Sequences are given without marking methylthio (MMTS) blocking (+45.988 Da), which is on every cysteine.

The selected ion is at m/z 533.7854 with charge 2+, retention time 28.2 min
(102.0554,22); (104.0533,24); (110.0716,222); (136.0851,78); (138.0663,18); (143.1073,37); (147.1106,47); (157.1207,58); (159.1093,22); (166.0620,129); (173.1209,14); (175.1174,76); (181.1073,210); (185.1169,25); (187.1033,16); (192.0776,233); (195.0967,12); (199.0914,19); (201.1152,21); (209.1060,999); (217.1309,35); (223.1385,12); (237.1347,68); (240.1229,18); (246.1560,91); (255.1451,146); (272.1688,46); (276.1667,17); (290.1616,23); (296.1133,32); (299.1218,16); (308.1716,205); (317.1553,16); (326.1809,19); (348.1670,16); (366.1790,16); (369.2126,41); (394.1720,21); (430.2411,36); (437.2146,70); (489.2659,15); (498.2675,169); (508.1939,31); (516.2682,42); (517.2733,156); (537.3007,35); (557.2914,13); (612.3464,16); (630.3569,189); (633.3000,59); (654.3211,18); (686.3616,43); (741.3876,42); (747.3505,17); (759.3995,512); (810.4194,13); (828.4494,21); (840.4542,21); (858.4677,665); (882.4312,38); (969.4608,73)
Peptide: AHVEISSAPR, probability 99%
Calculated monoisotopic mass: 1065.5567 Da | Mass error: -0.4 ppm | Matched intensity: 73% | Cleavages seen: 8 of 9 | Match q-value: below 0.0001 | Source protein: Zyxin (ZYX, Q04584) | Species: Gallus gallus | Measured neutral mass: 1065.556 Da
Assigned peaks: 209.1060 is b2, 858.4677 is y8, 759.3995 is y7, 110.0716 is Imm-H, 181.1073 is a2, 308.1716 is b3, 630.3569 is y6, 498.2675 is y9^2, 517.2733 is y5, 255.1451 is y2-NH3, 175.1174 is y1, 437.2146 is b4, 237.1347 is int(HV), 272.1688 is y2, 741.3876 is y7-H2O, 430.2411 is y4, 290.1616 is b3-H2O, 102.0554 is Imm-E, 840.4542 is y8-H2O, 326.1809 is y3-NH3, 348.1670 is int(HVE-H2O), 366.1790 is int(HVE), 612.3464 is y6-H2O, 489.2659 is y9-H2O^2

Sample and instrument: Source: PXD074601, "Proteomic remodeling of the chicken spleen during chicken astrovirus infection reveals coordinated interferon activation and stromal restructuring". Organism(s): Gallus gallus. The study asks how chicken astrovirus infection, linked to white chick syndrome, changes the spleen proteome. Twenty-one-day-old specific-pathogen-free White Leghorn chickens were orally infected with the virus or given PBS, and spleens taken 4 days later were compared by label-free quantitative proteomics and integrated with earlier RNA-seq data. Recorded for this sample: strain: specific-pathogen-free White Leghorn; material: spleen; time: 4 days post-infection. The protease used was trypsin. Spectra from Q Exactive.